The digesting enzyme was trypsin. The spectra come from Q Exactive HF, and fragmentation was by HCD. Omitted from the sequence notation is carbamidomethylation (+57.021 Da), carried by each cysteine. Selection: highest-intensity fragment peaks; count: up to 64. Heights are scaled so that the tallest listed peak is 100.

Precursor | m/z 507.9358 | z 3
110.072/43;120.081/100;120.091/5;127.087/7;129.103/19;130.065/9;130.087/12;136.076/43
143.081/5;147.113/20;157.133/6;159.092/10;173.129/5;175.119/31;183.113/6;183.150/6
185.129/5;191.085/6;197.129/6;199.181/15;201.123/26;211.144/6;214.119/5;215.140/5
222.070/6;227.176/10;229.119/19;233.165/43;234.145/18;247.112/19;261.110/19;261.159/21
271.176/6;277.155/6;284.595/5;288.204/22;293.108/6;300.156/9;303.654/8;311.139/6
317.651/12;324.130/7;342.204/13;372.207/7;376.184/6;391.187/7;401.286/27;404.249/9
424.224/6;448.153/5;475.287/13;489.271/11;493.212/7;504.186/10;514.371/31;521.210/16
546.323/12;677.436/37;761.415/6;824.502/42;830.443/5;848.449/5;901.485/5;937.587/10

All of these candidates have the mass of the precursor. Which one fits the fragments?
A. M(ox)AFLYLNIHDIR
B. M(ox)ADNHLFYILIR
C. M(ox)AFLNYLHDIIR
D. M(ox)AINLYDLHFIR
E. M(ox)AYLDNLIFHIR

Chosen: B (M(ox)ADNHLFYILIR). Compare the matched b and y ions: 2 for A, 9 for B, 3 for C, 2 for D and 2 for E.

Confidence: 0.99
Peaks accounted for:
110.072: imm. H
120.081: imm. F
136.076: imm. Y
175.119: y1
191.085: a2
199.181: IL-CO internal
227.176: IL internal
233.165: LF-CO internal
261.159: LF internal
271.176: y2-NH3
277.155: YI internal
284.595: b5-NH3^2+
288.204: y2
293.108: b5^2+
311.139: FY internal
401.286: y3
424.224: LFY internal
448.153: b4
514.371: y4
521.210: b5-CH4SO
677.436: y5
824.502: y6
937.587: y7